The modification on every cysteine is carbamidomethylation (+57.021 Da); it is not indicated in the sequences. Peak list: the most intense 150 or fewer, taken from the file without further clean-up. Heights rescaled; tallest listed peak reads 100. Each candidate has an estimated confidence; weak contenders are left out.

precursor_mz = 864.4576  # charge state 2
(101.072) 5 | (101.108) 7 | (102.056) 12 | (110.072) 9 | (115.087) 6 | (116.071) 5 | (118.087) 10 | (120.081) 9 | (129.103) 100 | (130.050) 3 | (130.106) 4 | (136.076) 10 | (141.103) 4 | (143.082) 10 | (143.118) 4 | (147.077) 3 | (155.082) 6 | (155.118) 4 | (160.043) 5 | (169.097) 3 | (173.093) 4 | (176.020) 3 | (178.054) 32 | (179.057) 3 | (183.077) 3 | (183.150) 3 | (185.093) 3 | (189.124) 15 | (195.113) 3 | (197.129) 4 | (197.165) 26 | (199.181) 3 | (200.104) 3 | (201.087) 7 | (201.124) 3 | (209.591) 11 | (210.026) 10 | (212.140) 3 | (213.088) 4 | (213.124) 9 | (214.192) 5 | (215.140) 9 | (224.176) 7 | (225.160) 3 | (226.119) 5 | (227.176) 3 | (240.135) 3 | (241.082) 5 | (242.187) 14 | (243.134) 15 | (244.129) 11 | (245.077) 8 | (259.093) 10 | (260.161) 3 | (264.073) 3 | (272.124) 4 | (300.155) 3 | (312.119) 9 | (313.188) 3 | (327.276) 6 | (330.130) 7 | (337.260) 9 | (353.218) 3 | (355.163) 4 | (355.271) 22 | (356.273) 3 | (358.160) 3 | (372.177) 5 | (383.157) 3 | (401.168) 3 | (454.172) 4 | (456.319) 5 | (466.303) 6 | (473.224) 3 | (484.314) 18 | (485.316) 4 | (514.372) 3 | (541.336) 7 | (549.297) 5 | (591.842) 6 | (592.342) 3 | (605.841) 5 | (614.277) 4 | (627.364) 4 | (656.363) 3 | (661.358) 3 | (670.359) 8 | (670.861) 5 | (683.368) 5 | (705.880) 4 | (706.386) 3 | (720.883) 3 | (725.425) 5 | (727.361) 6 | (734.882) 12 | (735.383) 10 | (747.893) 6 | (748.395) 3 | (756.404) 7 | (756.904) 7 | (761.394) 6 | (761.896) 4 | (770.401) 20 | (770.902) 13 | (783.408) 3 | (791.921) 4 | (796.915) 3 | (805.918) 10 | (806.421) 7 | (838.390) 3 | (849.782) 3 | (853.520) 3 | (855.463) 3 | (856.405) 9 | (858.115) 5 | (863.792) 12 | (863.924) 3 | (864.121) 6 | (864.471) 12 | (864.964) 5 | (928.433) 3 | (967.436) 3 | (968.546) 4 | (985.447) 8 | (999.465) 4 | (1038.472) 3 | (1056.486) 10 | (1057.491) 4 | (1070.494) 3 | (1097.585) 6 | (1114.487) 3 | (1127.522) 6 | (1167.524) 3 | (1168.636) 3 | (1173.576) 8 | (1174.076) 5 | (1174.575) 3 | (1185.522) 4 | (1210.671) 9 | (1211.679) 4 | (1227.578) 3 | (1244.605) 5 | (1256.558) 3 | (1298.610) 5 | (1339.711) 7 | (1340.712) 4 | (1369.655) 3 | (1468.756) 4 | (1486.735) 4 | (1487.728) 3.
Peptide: KIIEGPSKDELEEAAV
Match confidence: very strong, 99%
Lower-ranked matches: n/a
Modifications: none
Elemental formula: C75H126N18O28
Calculated monoisotopic mass: 1726.8989 Da
Mass error: +1.0 ppm
Bond coverage: 13 of 15
Precursor neutral mass: 1726.901 Da
Peak labels: 101.108 a1, 102.056 immonium E, 118.087 y1, 189.124 y2, 214.192 a2, 224.176 b2-H2O, 225.160 b2-NH3, 242.187 b2, 260.161 y3, 272.124 int(EAA), 300.155 int(IEG), 312.119 int(EEA-H2O), 313.188 int(PSK), 327.276 a3, 330.130 int(EEA), 337.260 b3-H2O, 355.271 b3, 356.273 b3 13C, 358.160 int(DEL), 372.177 int(ELE), 401.168 int(EEAA), 456.319 a4, 466.303 b4-H2O, 484.314 b4, 485.316 b4 13C, 541.336 b5, 549.297 b10++, 605.841 b11++, 661.358 b12-H2O++, 670.359 b12++, 670.861 b12++ 13C, 725.425 b7, 734.882 b13++, 735.383 b13++ 13C, 761.394 b14-H2O++, 761.896 b14-H2O++ 13C, 770.401 b14++, 770.902 b14++ 13C, 796.915 b15-H2O++, 805.918 b15++, 806.421 b15++ 13C, 853.520 b8, 968.546 b9, 1097.585 b10, 1210.671 b11, 1211.679 b11 13C, 1227.578 y12-NH3, 1244.605 y12, 1339.711 b12, 1340.712 b12 13C, 1468.756 b13, 1486.735 y14, 1487.728 y14 13C

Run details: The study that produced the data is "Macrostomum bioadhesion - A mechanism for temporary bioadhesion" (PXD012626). The analysed material came from Macrostomum lignano. Sample conditions: strain: DV1; material: tail tissue; extract: deglycosylated. The peptides come from proteins digested with Lys-N. Mass spectrometer Q Exactive, fragmentation HCD.